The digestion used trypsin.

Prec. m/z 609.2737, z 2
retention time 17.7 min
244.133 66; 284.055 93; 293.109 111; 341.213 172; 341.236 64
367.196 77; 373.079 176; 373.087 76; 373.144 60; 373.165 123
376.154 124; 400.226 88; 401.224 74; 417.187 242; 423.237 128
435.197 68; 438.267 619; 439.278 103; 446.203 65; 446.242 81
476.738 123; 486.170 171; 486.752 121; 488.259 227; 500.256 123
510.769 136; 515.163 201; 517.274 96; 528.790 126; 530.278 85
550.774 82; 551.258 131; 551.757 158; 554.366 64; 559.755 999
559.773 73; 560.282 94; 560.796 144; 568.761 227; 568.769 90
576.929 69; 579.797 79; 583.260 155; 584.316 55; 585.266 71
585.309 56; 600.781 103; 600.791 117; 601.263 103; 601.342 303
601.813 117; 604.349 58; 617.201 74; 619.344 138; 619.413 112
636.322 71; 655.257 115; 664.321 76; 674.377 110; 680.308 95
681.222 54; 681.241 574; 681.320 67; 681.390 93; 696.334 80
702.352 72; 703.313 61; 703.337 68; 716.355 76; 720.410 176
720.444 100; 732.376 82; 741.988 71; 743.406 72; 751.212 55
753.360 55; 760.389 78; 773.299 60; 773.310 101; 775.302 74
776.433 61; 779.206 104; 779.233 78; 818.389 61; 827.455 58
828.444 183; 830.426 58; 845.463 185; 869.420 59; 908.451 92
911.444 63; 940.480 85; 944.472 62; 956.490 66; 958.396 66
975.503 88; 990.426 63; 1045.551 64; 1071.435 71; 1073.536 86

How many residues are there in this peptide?
The peptide is 9 residues long.

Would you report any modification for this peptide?
Yes. Modification entry: phosphorylation on Y1.

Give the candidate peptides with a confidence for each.
Y[+79.9663]ELMRPSNK (almost certain, 99%)

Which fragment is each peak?
  601.34 y5
  732.38 y6 +M
  845.46 y7 +L
  423.24 y7++
  373.08 b2 +Y[+79.9663]E
  486.17 b3 +L
  617.20 b4 +M
  773.31 b5 +R
  1071.44 b8 +PSN
  244.13 y2-NH3
  584.32 y5-NH3
  827.46 y7-H2O
  828.44 y7-NH3
  956.49 y8-H2O
  560.28 precursor-H3PO4++

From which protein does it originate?
Histone-lysine N-methyltransferase EHMT1 (EHMT1, Q9H9B1), residues 560 to 568.

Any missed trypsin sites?
Zero missed sites.

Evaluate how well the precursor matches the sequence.
The computed m/z is 609.2729; the error is therefore +1.4 ppm.